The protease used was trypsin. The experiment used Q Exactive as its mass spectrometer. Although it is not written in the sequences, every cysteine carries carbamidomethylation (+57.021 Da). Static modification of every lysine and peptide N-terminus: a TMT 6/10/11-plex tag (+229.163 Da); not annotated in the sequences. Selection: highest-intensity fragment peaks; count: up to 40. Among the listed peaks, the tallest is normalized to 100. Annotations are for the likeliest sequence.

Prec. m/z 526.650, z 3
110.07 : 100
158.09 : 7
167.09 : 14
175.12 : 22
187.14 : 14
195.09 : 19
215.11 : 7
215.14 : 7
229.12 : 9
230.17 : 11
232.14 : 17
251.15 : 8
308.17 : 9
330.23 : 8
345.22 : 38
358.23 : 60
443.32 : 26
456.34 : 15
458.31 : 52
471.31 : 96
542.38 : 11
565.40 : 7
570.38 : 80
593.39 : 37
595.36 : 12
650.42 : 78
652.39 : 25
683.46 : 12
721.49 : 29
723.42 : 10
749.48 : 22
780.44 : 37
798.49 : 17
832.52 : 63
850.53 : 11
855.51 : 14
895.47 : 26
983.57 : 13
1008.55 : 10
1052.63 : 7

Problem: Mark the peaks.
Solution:
175.12,y1
232.14,y2
345.22,y3
458.31,y4
595.36,y5
652.39,y6
723.42,y7
780.44,y8
895.47,y9
1008.55,y10
358.23,b1
471.31,b2
570.38,b3
683.46,b4
798.49,b5
855.51,b6
983.57,b8
158.09,y1-NH3
215.11,y2-NH3
330.23,a1
443.32,a2
542.38,a3
167.09,internal-GH-CO
195.09,internal-GH
229.12,internal-ID
251.15,internal-HL
308.17,internal-GHL
110.07,imm H
230.17,whole tag

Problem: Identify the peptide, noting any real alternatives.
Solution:
  QIVIDGAGHLLGR	0.99

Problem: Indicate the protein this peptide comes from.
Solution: Large ribosomal subunit protein uL13 (NEMVEDRAFT_v1g188032, A7SBZ8), residues 6 to 18.

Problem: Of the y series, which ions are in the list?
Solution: y1, y2, y3, y4, y5, y6, y7, y8, y9 and y10.

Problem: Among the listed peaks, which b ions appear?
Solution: b1, b2, b3, b4, b5, b6 and b8.